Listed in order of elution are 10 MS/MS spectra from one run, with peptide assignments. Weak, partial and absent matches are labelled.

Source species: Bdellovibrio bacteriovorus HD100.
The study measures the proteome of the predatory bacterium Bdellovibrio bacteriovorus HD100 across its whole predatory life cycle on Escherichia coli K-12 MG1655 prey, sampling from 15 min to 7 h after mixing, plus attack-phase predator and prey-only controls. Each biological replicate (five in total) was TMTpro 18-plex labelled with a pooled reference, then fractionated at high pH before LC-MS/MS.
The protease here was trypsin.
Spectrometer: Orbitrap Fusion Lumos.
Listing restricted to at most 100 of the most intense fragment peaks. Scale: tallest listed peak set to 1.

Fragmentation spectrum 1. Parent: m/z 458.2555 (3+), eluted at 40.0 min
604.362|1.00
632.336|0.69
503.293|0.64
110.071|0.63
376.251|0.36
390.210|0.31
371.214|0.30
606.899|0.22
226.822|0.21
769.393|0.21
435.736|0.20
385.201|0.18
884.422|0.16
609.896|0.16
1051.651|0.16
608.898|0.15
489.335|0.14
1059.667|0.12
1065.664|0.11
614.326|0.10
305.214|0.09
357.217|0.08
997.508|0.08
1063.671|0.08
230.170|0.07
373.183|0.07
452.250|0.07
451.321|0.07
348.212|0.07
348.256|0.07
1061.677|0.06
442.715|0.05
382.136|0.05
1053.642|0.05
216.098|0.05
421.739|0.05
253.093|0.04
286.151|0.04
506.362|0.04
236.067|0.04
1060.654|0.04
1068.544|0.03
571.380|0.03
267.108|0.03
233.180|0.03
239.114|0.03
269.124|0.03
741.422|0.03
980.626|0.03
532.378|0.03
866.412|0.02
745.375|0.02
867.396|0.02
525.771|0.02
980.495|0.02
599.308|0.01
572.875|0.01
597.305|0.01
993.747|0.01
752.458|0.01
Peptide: [+304.2071]-AIDHELSQR
Match probability: 99%
Other candidates: none close
Assigned peaks: y3+ (390.210) | y4+ (503.293) | y5+ (632.336) | y6+ (769.393) | y6++ (385.201) | y7+ (884.422) | y7++ (442.715) | y8+ (997.508) | b1+ (376.251) | b2+ (489.335) | b3+ (604.362) | b4+ (741.422) | b4++ (371.214) | b5++ (435.736) | y2-NH3+ (286.151) | y3-NH3+ (373.183) | y5-H2O+ (614.326) | y7-H2O+ (866.412) | y7-NH3+ (867.396) | a1+ (348.256) | precursor-H2O+++ (452.250) | internal SQ (216.098) | internal HE-CO (239.114) | internal DH (253.093) | internal HE (267.108) | internal DHE (382.136) | immonium H (110.071) | whole tag (305.214)

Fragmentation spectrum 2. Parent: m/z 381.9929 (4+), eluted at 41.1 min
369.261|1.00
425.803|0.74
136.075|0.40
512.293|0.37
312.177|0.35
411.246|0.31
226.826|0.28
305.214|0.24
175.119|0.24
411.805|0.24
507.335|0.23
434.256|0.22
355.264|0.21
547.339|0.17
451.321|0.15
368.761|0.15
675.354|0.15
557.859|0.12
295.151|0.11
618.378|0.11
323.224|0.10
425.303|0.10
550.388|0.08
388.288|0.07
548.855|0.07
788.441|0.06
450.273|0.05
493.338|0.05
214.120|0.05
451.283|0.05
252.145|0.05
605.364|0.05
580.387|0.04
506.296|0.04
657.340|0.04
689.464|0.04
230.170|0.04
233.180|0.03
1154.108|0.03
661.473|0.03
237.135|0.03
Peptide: [+304.2071]-K[+304.2071]LYTVHR
Match probability: 99%
Other candidates: none close
Assigned peaks: y1+ (175.119) | y2+ (312.177) | y3+ (411.246) | y4+ (512.293) | y5+ (675.354) | y6+ (788.441) | b1++ (369.261) | b2++ (425.803) | b3++ (507.335) | b4++ (557.859) | y2-NH3+ (295.151) | y5-H2O+ (657.340) | b4-H2O++ (548.855) | internal VH (237.135) | immonium Y (136.075) | whole tag (305.214)

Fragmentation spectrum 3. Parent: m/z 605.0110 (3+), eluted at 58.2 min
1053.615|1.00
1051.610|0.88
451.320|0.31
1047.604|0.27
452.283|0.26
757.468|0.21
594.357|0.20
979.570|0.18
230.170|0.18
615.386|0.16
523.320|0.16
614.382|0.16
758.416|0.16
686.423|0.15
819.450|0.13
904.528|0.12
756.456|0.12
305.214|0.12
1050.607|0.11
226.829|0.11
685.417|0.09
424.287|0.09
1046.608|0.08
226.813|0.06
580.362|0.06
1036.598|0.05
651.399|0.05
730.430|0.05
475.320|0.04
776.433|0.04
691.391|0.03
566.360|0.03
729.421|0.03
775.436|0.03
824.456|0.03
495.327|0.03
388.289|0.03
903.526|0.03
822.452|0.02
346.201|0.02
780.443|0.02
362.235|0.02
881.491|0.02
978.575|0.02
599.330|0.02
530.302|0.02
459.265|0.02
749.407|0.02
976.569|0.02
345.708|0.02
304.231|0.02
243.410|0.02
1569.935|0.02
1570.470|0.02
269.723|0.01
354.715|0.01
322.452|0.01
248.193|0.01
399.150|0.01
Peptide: [+304.2071]-GIESQITEAEK[+304.2071]
Match probability: 90%
Other candidates: none close
Assigned peaks: y1+ (451.320) | y2+ (580.362) | y3+ (651.399) | y4+ (780.443) | y5+ (881.491) | b1+ (362.235) | b2+ (475.320) | b4+ (691.391) | b5+ (819.450) | y6-H2O+ (976.569) | precursor-NH3+++ (599.330) | whole tag (305.214)

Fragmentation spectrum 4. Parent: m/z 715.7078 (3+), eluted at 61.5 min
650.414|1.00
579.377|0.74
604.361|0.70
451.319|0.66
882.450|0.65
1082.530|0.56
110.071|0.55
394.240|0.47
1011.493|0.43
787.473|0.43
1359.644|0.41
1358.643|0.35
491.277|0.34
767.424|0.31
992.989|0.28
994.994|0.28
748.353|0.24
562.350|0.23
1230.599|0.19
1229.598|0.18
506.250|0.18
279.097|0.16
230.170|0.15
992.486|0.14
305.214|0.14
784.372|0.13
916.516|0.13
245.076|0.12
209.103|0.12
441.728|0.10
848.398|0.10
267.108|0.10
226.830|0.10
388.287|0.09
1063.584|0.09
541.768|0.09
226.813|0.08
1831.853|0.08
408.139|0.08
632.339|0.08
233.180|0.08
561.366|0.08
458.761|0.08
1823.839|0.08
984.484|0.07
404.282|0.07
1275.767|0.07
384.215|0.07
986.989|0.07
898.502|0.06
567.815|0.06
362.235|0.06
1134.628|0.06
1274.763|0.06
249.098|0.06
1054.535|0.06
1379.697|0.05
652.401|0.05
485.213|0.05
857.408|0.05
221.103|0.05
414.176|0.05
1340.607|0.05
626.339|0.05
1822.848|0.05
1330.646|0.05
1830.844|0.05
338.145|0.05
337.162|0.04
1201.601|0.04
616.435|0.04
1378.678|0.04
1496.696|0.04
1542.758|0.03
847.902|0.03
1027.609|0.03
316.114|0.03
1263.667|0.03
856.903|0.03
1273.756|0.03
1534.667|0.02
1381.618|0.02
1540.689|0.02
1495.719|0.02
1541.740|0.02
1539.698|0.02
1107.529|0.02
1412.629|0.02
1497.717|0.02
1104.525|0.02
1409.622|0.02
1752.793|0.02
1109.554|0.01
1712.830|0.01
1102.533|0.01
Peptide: [+304.2071]-GEIYDEAFEHAQK[+304.2071]
Match probability: 99%
Other candidates: none close
Assigned peaks: y1+ (451.319) | y2+ (579.377) | y3+ (650.414) | y4+ (787.473) | y4++ (394.240) | y5+ (916.516) | y5++ (458.761) | y6+ (1063.584) | y7+ (1134.628) | y7++ (567.815) | y8+ (1263.667) | y8++ (632.339) | y9+ (1378.678) | y10+ (1541.740) | b1+ (362.235) | b2+ (491.277) | b3+ (604.361) | b4+ (767.424) | b5+ (882.450) | b6+ (1011.493) | b7+ (1082.530) | b8+ (1229.598) | b9+ (1358.643) | b10++ (748.353) | b12++ (847.902) | y2-H2O+ (561.366) | y2-NH3+ (562.350) | y5-H2O+ (898.502) | a7+ (1054.535) | a8+ (1201.601) | a9+ (1330.646) | internal HA (209.103) | internal DE (245.076) | internal EH-H2O (249.098) | internal EH (267.108) | internal YD (279.097) | internal DEA (316.114) | internal HAQ (337.162) | internal EHA (338.145) | internal YDE (408.139) | internal FEH (414.176) | internal AFEH (485.213) | immonium H (110.071) | whole tag (305.214) | b8+ M+1 (1230.599) | b9+ M+1 (1359.644)

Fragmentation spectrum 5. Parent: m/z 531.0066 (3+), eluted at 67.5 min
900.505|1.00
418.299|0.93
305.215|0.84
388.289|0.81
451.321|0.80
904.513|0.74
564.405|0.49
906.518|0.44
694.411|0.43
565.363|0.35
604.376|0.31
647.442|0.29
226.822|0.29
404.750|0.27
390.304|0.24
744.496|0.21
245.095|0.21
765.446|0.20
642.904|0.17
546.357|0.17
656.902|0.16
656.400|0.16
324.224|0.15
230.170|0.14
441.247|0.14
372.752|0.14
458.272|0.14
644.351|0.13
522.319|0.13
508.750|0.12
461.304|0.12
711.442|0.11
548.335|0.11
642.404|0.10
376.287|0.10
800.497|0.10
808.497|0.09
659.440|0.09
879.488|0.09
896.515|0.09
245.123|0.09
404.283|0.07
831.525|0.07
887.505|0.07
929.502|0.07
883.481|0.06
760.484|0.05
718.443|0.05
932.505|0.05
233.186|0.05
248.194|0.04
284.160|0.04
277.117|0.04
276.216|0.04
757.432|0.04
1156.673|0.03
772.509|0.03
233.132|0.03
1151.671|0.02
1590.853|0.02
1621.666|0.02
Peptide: [+304.2071]-LQLTPSPVK[+304.2071]
Match probability: 90%
Other candidates: [+304.2071]-LQLTSPPVK[+304.2071] [5%]
Assigned peaks (top candidate): y1+ (451.321) | y3+ (647.442) | y3++ (324.224) | y5+ (831.525) | b1+ (418.299) | b2+ (546.357) | b3+ (659.440) | b4+ (760.484) | y6-NH3++ (458.272) | a1+ (390.304) | internal SPV (284.160) | whole tag (305.215)
Further peaks fit a co-eluting peptide: [+304.2071]-IFEANK[+304.2071]PM[+15.9949]LK[+304.2071] [z=4] - y2+ (564.405) | b2+ (565.363) | b3+ (694.411) | y3+ (711.442) | b4+ (765.446) | y4+ (808.497) | b5+ (879.488)

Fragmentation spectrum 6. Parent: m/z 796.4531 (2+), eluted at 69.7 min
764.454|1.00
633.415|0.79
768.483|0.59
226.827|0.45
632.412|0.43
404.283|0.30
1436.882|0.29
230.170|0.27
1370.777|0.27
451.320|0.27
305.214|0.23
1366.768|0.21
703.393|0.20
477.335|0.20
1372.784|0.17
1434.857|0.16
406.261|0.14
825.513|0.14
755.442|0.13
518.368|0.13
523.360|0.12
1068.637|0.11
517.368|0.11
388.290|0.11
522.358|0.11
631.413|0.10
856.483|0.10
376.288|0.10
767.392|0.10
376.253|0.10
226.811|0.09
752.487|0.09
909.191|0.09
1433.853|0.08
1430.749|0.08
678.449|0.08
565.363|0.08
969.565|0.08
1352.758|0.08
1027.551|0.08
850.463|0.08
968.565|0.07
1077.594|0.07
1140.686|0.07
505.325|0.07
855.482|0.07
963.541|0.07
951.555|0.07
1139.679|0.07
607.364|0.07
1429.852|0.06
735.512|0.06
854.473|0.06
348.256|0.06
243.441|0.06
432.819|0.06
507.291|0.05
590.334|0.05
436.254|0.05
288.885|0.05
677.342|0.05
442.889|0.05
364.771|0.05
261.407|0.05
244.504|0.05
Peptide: [+304.2071]-TVM[+15.9949]DFLNK[+304.2071]
Match probability: 90%
Other candidates: none close
Assigned peaks: y1+ (451.320) | y2+ (565.363) | y3+ (678.449) | y4+ (825.513) | b1+ (406.261) | b2+ (505.325) | b4+ (767.392) | b6+ (1027.551) | b4-CH4SO+ (703.393) | b5-CH4SO+ (850.463) | b6-CH4SO+ (963.541) | b7-CH4SO+ (1077.594) | a2+ (477.335) | precursor-CH4SO++ (764.454) | whole tag (305.214)

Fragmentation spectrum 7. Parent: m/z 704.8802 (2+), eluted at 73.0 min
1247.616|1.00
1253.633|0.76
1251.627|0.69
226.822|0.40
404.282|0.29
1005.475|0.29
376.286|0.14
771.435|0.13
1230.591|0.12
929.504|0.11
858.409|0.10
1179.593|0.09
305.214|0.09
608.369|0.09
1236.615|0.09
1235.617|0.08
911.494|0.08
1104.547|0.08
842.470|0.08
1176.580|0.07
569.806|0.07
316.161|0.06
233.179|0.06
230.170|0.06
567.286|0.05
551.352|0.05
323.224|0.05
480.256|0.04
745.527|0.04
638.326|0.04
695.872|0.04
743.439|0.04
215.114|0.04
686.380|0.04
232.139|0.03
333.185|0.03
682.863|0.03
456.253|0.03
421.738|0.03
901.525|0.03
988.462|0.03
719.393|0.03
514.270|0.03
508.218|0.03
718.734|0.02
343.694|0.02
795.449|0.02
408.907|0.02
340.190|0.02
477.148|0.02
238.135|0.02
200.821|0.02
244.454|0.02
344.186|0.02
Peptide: [+304.2071]-VFGYASFTGR
Match probability: 99%
Other candidates: none close
Assigned peaks: y2+ (232.139) | y3+ (333.185) | y4+ (480.256) | y5+ (567.286) | y6+ (638.326) | y8+ (858.409) | y9+ (1005.475) | b1+ (404.282) | b2+ (551.352) | b3+ (608.369) | b4+ (771.435) | b5+ (842.470) | b6+ (929.504) | y2-NH3+ (215.114) | y3-NH3+ (316.161) | y9-NH3+ (988.462) | b6-H2O+ (911.494) | a1+ (376.286) | a4+ (743.439) | precursor-H2O++ (695.872) | whole tag (305.214)

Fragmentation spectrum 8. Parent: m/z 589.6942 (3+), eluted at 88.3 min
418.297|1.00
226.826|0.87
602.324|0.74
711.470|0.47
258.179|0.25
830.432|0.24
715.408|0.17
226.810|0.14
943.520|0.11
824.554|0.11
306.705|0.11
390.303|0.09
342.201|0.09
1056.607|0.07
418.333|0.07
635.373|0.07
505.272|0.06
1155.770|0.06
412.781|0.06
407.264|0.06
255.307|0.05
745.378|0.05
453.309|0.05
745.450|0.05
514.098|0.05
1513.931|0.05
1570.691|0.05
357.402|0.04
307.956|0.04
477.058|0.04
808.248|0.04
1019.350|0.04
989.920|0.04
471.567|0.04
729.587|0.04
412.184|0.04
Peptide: [+304.2071]-IPPVLIDLPSVSGR
Match probability: 99%
Other candidates: none close
Assigned peaks: y5+ (505.272) | y6+ (602.324) | y7+ (715.408) | y8+ (830.432) | y9+ (943.520) | y10+ (1056.607) | b1+ (418.297) | b4+ (711.470) | b5+ (824.554) | a1+ (390.303) | internal LID (342.201) | internal PPVL (407.264) | internal PPVLID (635.373)

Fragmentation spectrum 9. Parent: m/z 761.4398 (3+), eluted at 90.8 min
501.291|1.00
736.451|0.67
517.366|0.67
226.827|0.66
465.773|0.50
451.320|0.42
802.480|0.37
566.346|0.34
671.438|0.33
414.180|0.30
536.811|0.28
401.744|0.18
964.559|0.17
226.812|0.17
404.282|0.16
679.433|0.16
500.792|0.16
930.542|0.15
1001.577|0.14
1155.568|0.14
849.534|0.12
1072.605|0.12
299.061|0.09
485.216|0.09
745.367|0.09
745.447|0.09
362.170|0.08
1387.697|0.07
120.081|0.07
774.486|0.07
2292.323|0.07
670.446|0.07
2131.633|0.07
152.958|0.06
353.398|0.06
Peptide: [+304.2071]-VLPGMQAAFVDIGLDK[+304.2071]
Match probability: 99%
Other candidates: none close
Assigned peaks: y1+ (451.320) | y2+ (566.346) | y3+ (679.433) | y4+ (736.451) | y5+ (849.534) | y6+ (964.559) | b1+ (404.282) | b2+ (517.366) | b4+ (671.438) | b5+ (802.480) | b6+ (930.542) | b7+ (1001.577) | b8+ (1072.605) | a5+ (774.486) | internal FVD (362.170) | internal PGMQ (414.180) | internal PGMQA (485.216) | immonium F (120.081)

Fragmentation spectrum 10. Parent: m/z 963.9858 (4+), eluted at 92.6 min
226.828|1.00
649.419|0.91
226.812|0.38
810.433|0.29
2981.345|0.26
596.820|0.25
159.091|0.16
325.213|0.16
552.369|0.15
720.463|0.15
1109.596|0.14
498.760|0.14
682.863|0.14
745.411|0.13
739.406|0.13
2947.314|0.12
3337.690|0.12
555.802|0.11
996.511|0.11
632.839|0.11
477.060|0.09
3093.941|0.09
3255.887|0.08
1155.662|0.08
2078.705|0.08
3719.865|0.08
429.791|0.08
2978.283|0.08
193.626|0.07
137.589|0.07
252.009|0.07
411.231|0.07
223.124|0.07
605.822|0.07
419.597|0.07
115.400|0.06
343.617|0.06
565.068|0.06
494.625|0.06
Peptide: [+304.2071]-YVAGDWLTATLSTYNQAAYGAFGEDYAPTK[+304.2071]
Match probability: 60%
Other candidates: none close
Assigned peaks: y2+ (552.369) | y3+ (649.419) | y3++ (325.213) | y4+ (720.463) | b5+ (810.433) | b6+ (996.511) | b7+ (1109.596) | immonium W (159.091)